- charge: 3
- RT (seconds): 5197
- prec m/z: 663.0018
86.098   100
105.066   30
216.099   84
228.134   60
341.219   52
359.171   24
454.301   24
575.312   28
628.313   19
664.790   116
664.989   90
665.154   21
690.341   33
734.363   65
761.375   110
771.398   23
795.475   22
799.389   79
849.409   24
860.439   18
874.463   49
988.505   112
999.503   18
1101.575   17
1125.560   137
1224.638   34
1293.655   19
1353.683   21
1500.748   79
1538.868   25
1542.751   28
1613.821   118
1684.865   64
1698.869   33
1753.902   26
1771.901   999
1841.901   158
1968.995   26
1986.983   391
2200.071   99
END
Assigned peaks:
575.312 y5
690.341 y6 +D
761.375 y7 +A
874.463 y8 +I
988.505 y9 +N
1125.560 y10 +H
1224.638 y11 +V
1353.683 y12 +E
1500.748 y13 +F
1613.821 y14 +L
1684.865 y15 +A
1771.901 y16 +S
216.099 b2 +SQ
999.503 b9
1753.902 y16-H2O
1986.983 p
228.134 internal-NI
86.098 immonium L/I
Hits:
- SQSALFEVHNIADEIASR (very strong, 99%)
Modifications: none
Mass error: +1.5 ppm
Cleavages seen: 12 of 17
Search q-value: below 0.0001

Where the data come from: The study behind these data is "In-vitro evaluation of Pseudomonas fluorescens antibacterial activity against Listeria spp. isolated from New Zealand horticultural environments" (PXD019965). Origin (species): Pseudomonas fluorescens. Sample details: material: cells; medium: BHI broth; time: 24 h growth; extract: whole-cell lysate, tryptic digest. Proteins were subjected to digestion with trypsin. MS used: TripleTOF 6600.